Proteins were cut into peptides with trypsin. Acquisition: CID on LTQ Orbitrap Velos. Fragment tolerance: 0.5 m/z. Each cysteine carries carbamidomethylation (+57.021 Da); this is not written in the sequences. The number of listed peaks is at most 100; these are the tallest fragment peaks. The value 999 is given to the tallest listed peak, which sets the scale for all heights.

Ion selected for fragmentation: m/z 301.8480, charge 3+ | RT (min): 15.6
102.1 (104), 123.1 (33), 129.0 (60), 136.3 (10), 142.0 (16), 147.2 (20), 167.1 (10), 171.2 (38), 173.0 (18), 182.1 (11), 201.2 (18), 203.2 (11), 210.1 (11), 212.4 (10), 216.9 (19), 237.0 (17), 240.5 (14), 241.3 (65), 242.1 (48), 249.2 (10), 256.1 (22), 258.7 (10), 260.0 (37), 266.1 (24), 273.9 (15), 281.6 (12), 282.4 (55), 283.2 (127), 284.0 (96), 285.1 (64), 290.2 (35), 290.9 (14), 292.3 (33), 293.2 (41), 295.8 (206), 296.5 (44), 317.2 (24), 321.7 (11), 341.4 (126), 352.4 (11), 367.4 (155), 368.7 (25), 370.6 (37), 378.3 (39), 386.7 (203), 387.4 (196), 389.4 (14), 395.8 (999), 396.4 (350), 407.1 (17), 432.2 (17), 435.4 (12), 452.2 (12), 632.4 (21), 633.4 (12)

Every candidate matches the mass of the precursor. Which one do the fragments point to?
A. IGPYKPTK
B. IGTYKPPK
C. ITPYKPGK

Pick B, IGTYKPPK.

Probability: 99%
Assignments:
129.0  y1-H2O
282.4  b5 2+
295.8  precursor-H2O 3+
341.4  y3
367.4  y6 2+
386.7  y7-H2O 2+
395.8  y7 2+
632.4  y5